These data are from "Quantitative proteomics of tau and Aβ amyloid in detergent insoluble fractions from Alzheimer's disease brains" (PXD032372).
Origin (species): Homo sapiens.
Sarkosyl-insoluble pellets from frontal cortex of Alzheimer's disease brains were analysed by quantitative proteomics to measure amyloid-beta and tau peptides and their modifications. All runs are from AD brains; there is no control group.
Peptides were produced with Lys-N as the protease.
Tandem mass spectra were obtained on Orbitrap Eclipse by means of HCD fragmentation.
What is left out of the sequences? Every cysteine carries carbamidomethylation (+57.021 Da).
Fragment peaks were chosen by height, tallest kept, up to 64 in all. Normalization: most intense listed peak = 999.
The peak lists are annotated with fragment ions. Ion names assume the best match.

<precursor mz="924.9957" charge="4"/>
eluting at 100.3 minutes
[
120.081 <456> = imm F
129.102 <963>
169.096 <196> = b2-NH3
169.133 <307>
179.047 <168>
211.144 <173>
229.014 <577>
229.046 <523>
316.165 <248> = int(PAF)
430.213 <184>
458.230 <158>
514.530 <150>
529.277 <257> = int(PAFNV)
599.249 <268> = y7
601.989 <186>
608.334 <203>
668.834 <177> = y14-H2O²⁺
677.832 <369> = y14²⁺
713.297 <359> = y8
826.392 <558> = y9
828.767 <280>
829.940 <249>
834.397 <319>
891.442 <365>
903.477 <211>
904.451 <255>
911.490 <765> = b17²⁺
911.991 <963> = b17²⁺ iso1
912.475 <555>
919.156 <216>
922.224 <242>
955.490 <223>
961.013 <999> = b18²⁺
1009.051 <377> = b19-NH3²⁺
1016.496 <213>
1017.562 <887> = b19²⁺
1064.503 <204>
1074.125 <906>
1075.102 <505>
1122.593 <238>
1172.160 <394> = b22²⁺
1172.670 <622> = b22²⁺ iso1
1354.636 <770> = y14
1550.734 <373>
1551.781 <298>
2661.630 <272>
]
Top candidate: KGVPLYRHIADLAGNSEVILPVPAFNVINGGSHAGN, probability 0.60 or other, probability 0.40
Precursor neutral mass: 3695.954 Da